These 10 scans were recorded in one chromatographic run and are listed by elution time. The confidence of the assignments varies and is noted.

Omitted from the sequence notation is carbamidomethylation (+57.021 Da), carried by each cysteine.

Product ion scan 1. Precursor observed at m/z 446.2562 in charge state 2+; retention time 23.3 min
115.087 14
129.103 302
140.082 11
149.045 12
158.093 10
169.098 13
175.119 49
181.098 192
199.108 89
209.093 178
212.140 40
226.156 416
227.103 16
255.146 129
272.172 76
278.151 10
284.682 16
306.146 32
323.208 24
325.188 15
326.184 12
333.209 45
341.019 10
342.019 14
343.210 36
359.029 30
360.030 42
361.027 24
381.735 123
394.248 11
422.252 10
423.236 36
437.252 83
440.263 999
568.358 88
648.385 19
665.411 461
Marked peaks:
y1: 175.119
y2: 272.172
y3: 343.210
y4: 440.263
y5: 568.358
y5²⁺: 284.682
y6: 665.411
y6²⁺: 333.209
y7²⁺: 381.735
b2: 227.103
y1-NH3: 158.093
y2-NH3: 255.146
y3-NH3: 326.184
y4-H2O: 422.252
y4-NH3: 423.236
y6-NH3: 648.385
b2-H2O: 209.093
b3-H2O: 306.146
a2: 199.108
parent-H2O²⁺: 437.252
internal PA: 169.098
internal PK: 226.156
internal PPK: 323.208
internal PKPA: 394.248
Best hit: EPPKPAPR
How sure: firm
Modified residues: none | Cleavages seen: 7 of 7 | Observed mass: 890.498 Da

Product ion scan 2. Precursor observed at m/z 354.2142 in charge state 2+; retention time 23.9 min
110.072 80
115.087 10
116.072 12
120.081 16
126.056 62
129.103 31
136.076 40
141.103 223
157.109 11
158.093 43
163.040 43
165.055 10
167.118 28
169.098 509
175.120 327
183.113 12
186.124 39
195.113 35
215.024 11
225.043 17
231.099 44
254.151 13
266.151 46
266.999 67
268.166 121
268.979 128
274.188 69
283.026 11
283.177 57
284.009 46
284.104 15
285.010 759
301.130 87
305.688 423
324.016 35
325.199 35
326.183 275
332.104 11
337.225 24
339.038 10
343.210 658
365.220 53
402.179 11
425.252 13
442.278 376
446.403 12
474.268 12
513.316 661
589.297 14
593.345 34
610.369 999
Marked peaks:
y1: 175.120
y3: 343.210
y4: 442.278
y5: 513.316
y6: 610.369
y6²⁺: 305.688
b2: 195.113
b3: 266.151
b4: 365.220
y1-H2O: 157.109
y1-NH3: 158.093
y3-H2O: 325.199
y3-NH3: 326.183
y4-NH3: 425.252
y6-NH3: 593.345
a2: 167.118
a4: 337.225
internal PA-CO: 141.103
internal PA: 169.098
internal PAV: 268.166
Best hit: PPAVPAR
How sure: firm
Modified residues: none | Cleavages seen: 5 of 6 | Observed mass: 706.414 Da

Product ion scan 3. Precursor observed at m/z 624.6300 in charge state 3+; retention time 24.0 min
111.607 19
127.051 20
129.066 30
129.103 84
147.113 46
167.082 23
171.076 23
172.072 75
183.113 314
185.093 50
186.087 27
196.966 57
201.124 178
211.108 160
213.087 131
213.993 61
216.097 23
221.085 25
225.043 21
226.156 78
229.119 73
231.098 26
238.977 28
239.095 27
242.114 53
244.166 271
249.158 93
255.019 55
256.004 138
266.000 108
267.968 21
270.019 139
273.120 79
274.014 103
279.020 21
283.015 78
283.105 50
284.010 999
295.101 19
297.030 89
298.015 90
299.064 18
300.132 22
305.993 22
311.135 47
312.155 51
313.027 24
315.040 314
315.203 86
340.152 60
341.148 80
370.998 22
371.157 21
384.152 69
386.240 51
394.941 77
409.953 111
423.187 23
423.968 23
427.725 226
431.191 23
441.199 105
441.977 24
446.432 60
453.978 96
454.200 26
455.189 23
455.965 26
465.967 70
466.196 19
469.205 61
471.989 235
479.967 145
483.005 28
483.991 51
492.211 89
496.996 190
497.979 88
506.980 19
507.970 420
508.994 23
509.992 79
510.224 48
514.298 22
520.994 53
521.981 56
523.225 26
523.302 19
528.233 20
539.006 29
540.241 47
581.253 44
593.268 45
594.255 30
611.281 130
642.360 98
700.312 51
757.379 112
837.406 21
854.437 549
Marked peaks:
y1: 147.113
y2: 244.166
y3: 315.203
y4: 386.240
y5: 514.298
y6: 642.360
y7: 757.379
y8: 854.437
y8²⁺: 427.725
b2: 229.119
y1-H2O: 129.103
y2-H2O: 226.156
y8-NH3: 837.406
b2-H2O: 211.108
b3-H2O: 340.152
b4-H2O: 441.199
b5-H2O: 528.233
b7-H2O: 700.312
a2: 201.124
internal QPD: 341.148
internal QPDQ: 469.205
internal PDQQA: 540.241
internal PDQQAA: 611.281
Best hit: EVETSATN(deam)GQPDQQAAPK
How sure: fair
Other candidates: EVETSATNGQPDQQAAPK isolated at M+1 (speculative); EVETSATNGQ(deam)PDQQAAPK (speculative)
Observed mass: 1870.868 Da

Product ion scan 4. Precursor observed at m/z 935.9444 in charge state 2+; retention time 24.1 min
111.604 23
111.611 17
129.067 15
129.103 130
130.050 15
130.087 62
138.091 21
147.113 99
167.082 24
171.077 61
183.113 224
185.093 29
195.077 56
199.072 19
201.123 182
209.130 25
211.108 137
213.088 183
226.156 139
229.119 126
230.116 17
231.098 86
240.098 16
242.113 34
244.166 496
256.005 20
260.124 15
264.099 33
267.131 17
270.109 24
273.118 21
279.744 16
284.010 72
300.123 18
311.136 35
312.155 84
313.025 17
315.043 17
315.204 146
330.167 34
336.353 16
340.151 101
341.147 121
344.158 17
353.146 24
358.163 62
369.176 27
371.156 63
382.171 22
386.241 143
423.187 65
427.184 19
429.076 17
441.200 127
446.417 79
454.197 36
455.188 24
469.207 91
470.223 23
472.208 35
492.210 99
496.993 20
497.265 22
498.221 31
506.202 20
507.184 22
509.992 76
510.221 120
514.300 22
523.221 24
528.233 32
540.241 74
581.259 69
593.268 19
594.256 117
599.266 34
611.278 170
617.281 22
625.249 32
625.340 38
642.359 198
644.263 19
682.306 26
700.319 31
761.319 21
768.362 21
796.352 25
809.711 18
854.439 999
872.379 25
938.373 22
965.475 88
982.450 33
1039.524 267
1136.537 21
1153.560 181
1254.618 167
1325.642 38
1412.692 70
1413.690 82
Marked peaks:
y1: 147.113
y2: 244.166
y3: 315.204
y4: 386.241
y5: 514.300
y6: 642.359
y8: 854.439
y10: 1039.524
y11: 1153.560
y12: 1254.618
y13: 1325.642
y14: 1412.692
b2: 229.119
b3: 358.163
b6: 617.281
y1-H2O: 129.103
y1-NH3: 130.087
y2-H2O: 226.156
y9-NH3: 965.475
y11-NH3: 1136.537
b2-H2O: 211.108
b3-H2O: 340.151
b4-H2O: 441.200
b5-H2O: 528.233
b6-H2O: 599.266
b7-H2O: 700.319
a2: 201.123
a3: 330.167
internal PD-CO: 185.093
internal PD: 213.088
internal ET: 231.098
internal TSA-H2O: 242.113
internal TSA: 260.124
internal TNG: 273.118
internal QPD: 341.147
internal ATNG: 344.158
internal QPDQ: 469.207
internal PDQQA: 540.241
internal PDQQAA: 611.278
y14+i: 1413.690
Best hit: EVETSATNGQPDQQAAPK
How sure: firm
Modified residues: none | Cleavages seen: 14 of 17 | Observed mass: 1869.874 Da

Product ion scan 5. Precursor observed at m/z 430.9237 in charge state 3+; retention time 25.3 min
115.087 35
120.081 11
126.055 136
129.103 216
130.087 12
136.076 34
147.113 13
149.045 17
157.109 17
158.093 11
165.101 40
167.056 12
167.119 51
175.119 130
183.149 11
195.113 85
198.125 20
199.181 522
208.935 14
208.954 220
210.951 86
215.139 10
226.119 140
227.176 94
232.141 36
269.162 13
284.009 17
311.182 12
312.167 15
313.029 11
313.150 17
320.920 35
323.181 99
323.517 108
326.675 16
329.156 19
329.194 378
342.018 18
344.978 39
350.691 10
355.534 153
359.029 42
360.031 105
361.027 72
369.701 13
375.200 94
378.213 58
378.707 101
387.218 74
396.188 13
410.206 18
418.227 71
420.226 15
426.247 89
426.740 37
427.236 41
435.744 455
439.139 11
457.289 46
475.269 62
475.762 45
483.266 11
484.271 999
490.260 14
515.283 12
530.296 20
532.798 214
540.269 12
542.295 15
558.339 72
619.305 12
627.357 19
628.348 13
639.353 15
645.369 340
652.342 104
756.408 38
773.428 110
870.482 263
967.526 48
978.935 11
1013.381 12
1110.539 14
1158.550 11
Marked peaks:
y1: 175.119
y2: 232.141
y3: 329.194
y3²⁺: 165.101
y4: 457.289
y5: 558.339
y6: 645.369
y7: 773.428
y7²⁺: 387.218
y8: 870.482
y8²⁺: 435.744
y9: 967.526
y9²⁺: 484.271
y9³⁺: 323.181
y10²⁺: 532.798
y10³⁺: 355.534
b2: 227.176
y1-H2O: 157.109
y1-NH3: 158.093
y3-H2O: 311.182
y3-NH3: 312.167
y6-H2O: 627.357
y6-NH3: 628.348
y7-NH3: 756.408
y7-H2O²⁺: 378.213
y7-NH3²⁺: 378.707
y8-H2O²⁺: 426.740
y9-H2O²⁺: 475.269
y9-NH3²⁺: 475.762
a2: 199.181
internal PP-CO: 167.119
internal PP: 195.113
internal PQ-CO: 198.125
internal PQ: 226.119
internal PQS: 313.150
internal PPQS: 410.206
internal PPPQ: 420.226
internal PQSTK: 542.295
y9³⁺+i: 323.517
Best hit: IIPPPQSTKPGR
How sure: firm
Modified residues: none | Cleavages seen: 10 of 11 | Observed mass: 1289.749 Da

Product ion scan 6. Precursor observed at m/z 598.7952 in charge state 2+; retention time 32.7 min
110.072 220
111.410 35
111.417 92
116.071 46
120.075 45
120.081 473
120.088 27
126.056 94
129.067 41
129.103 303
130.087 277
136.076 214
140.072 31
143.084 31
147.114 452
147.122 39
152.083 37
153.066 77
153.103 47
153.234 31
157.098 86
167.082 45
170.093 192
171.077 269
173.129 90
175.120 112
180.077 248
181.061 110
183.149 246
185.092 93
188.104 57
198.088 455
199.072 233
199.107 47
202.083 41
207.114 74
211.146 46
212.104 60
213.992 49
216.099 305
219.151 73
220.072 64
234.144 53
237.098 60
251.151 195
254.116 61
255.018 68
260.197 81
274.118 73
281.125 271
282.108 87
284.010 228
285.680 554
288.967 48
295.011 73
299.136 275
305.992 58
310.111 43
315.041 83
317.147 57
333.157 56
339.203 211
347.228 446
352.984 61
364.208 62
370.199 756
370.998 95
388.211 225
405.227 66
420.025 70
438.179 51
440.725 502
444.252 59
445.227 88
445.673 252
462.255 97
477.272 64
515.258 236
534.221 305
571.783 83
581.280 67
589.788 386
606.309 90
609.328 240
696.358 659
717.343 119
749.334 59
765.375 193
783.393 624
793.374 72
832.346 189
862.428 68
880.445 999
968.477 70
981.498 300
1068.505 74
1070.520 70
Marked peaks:
y1: 147.114
y2: 260.197
y3: 347.228
y4: 462.255
y5: 609.328
y6: 696.358
y7: 783.393
y8: 880.445
y8²⁺: 440.725
y9: 981.498
b2: 216.099
b3: 317.147
y1-H2O: 129.103
y1-NH3: 130.087
y4-H2O: 444.252
y4-NH3: 445.227
y7-H2O: 765.375
y8-H2O: 862.428
b2-H2O: 198.088
b2-NH3: 199.072
b3-H2O: 299.136
b8-H2O: 832.346
a2: 188.104
parent-H2O²⁺: 589.788
internal PS-CO: 157.098
internal PS-H2O: 167.082
internal PS: 185.092
internal TP: 199.107
internal PSSFD: 534.221
imm F: 120.081
Best hit: QSTPSSFDSLK
How sure: firm
Modified residues: none | Cleavages seen: 9 of 10 | Observed mass: 1195.576 Da

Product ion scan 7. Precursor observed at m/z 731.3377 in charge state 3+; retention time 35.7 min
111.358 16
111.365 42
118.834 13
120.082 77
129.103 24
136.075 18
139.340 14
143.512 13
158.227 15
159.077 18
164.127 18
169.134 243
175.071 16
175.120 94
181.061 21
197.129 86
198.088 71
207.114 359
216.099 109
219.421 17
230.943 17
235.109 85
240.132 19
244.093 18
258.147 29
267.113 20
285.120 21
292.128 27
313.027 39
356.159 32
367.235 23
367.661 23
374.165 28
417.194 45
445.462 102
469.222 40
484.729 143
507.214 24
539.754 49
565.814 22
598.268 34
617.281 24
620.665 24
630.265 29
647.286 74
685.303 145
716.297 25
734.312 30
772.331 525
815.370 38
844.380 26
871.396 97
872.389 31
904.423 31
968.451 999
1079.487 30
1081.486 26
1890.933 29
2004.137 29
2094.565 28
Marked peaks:
y1: 175.120
y3: 469.222
y4: 598.268
y5: 685.303
y6: 772.331
y7: 871.396
y8: 968.451
y8²⁺: 484.729
b2: 235.109
b3: 292.128
y9-NH3: 1079.487
y9-H2O²⁺: 539.754
b7-H2O: 647.286
b8-H2O: 734.312
b10-H2O: 904.423
a2: 207.114
internal AS: 159.077
internal PV-CO: 169.134
internal SS: 175.071
internal PV: 197.129
internal SQ-H2O: 198.088
internal SQ: 216.099
internal ASV: 258.147
internal SSQA: 374.165
imm F: 120.082
imm Y: 136.075
Best hit: SFGSSQASVASSQPVSSEMYR
How sure: good
Modified residues: none | Cleavages seen: 9 of 20 | Observed mass: 2190.991 Da

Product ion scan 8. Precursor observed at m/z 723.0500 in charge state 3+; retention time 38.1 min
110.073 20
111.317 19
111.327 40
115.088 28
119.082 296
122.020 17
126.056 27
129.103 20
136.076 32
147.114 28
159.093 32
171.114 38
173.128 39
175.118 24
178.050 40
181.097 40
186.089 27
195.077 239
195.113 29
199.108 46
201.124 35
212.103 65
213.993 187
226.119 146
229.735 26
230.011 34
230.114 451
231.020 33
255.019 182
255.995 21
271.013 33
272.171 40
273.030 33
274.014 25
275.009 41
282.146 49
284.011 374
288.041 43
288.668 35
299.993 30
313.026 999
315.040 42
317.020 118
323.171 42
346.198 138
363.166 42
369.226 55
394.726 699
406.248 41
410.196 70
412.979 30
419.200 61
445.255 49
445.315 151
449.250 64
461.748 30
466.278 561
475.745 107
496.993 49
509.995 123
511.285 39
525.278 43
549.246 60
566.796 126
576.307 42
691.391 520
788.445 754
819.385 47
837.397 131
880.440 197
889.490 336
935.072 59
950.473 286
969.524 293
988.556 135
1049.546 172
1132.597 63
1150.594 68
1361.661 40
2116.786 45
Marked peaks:
y1: 175.118
y2: 272.171
y3: 369.226
y4: 466.278
y6: 691.391
y6²⁺: 346.198
y7: 788.445
y7²⁺: 394.726
y8: 889.490
y8²⁺: 445.255
y9: 988.556
y18²⁺: 969.524
b2: 230.114
y4-NH3: 449.250
b2-H2O: 212.103
internal TP-CO: 171.114
internal SL-CO: 173.128
internal TP-H2O: 181.097
internal PP: 195.113
internal TP: 199.108
internal SL: 201.124
internal QP: 226.119
internal PPS: 282.146
internal QPP: 323.171
imm H: 110.073
Best hit: TQPPSMHSSLLVTPPQPPPR
How sure: good
Modified residues: none | Cleavages seen: 9 of 19 | Observed mass: 2166.128 Da

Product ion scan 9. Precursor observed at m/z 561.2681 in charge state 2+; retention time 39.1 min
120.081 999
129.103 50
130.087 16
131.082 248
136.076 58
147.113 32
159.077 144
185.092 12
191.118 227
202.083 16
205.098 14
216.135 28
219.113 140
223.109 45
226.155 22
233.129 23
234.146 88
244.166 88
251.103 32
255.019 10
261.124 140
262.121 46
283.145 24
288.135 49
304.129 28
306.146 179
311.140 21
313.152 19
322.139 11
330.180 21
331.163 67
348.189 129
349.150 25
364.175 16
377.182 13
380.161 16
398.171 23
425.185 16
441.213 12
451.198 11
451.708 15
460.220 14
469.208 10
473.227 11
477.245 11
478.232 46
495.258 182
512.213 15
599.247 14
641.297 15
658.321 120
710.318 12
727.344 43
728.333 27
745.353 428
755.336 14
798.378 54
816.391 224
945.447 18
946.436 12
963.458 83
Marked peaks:
y1: 147.113
y2: 234.146
y3: 348.189
y4: 495.258
y5: 658.321
y6: 745.353
y7: 816.391
y8: 963.458
b2: 159.077
b3: 306.146
b4: 377.182
y1-H2O: 129.103
y1-NH3: 130.087
y2-H2O: 216.135
y3-H2O: 330.180
y3-NH3: 331.163
y4-H2O: 477.245
y4-NH3: 478.232
y5-NH3: 641.297
y6-H2O: 727.344
y6-NH3: 728.333
y6-H2O²⁺: 364.175
y7-H2O: 798.378
y8-H2O: 945.447
y8-NH3: 946.436
y8-H2O²⁺: 473.227
b3-H2O: 288.135
a2: 131.082
internal AF-CO: 191.118
internal NS: 202.083
internal AF: 219.113
internal SY-CO: 223.109
internal SY: 251.103
internal FN: 262.121
internal YF-CO: 283.145
internal ASY-H2O: 304.129
internal YF: 311.140
internal ASY: 322.139
internal FNS: 349.150
internal SYF-H2O: 380.161
internal SYF: 398.171
internal YFN: 425.185
internal FASY: 469.208
internal SYFN: 512.213
imm F: 120.081
imm Y: 136.076
Best hit: SAFASYFNSK
How sure: firm
Modified residues: none | Cleavages seen: 8 of 9 | Observed mass: 1120.522 Da

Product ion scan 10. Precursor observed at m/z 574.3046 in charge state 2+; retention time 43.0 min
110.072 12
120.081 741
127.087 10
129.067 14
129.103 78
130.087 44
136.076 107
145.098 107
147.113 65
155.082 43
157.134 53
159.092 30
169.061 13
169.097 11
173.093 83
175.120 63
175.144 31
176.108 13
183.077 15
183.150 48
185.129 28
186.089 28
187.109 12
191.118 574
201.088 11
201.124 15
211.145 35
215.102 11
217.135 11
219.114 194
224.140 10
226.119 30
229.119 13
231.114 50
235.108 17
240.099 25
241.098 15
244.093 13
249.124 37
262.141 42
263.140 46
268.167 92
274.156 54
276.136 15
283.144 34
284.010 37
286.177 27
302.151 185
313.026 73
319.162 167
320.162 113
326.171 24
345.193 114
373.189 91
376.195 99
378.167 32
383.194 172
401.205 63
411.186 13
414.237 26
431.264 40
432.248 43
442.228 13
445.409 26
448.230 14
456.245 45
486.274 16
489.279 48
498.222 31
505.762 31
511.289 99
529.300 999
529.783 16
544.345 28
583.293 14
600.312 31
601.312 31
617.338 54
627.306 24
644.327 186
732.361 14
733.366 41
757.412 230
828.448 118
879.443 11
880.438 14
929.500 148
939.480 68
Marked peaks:
y1: 147.113
y2: 262.141
y3: 319.162
y4: 432.248
y5: 529.300
y6: 644.327
y7: 757.412
y8: 828.448
y9: 929.500
b2: 219.114
b3: 320.162
y1-H2O: 129.103
y1-NH3: 130.087
y4-H2O: 414.237
y5-H2O: 511.289
y6-NH3: 627.306
y9-H2O²⁺: 456.245
y10-H2O²⁺: 529.783
b3-H2O: 302.151
b4-H2O: 373.189
b5-H2O: 486.274
a2: 191.118
internal TA-CO: 145.098
internal TA-H2O: 155.082
internal AL-CO: 157.134
internal TA: 173.093
internal PL-CO: 183.150
internal AL: 185.129
internal LD-CO: 201.124
internal PL: 211.145
internal LD: 229.119
internal FT-H2O: 231.114
internal FT: 249.124
internal PLG: 268.167
internal TAL: 286.177
internal LDP: 326.171
internal DPLG: 383.194
internal TALD: 401.205
imm F: 120.081
Best hit: AFTALDPLGDK
How sure: firm
Modified residues: none | Cleavages seen: 9 of 10 | Observed mass: 1146.595 Da

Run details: Derived from Homo sapiens. For these spectra the fragmentation method was HCD.